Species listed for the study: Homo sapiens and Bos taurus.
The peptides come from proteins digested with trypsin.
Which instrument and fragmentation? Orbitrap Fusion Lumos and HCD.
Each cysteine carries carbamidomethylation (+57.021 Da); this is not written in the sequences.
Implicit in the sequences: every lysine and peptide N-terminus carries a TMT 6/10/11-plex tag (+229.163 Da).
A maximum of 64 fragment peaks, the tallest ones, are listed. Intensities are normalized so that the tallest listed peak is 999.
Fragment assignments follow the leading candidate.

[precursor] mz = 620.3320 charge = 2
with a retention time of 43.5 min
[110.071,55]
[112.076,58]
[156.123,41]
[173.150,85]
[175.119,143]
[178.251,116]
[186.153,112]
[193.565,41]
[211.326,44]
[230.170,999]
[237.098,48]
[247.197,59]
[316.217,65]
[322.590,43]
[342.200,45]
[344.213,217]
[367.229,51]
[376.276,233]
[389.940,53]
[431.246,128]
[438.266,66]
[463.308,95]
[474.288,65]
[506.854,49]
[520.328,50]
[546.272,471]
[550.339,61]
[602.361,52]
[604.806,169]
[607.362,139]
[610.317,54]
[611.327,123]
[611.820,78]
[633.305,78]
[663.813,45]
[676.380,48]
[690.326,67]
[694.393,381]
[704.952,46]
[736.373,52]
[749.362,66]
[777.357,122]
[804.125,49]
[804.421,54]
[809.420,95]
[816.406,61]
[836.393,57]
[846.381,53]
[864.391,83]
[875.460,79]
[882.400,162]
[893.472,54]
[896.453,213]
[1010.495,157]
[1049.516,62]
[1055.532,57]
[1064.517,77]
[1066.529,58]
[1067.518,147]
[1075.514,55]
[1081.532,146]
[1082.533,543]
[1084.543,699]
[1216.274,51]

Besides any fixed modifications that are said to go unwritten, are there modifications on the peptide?
No modifications to list.

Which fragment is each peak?
y1	376.28
y2	463.31
y3	550.34
y4	607.36
y5	694.39
y6	809.42
y7	896.45
b1	344.21
b2	431.25
b3	546.27
b4	633.31
b5	690.33
b6	777.36
b7	864.39
y5-H2O	676.38
b7-H2O	846.38
a1	316.22
a6	749.36
a7	836.39
prec-H2O++	611.33
prec-NH3++	611.82
tag ion	230.17

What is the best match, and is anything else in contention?
NSDSGSSK [high, 99%]

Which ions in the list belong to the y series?
y1, y2, y3, y4, y5, y6 and y7.

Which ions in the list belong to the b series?
b1, b2, b3, b4, b5, b6 and b7.

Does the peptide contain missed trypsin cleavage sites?
No site was missed.

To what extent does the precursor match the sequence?
Compared with the calculated m/z (620.3327), the error amounts to -1.1 ppm.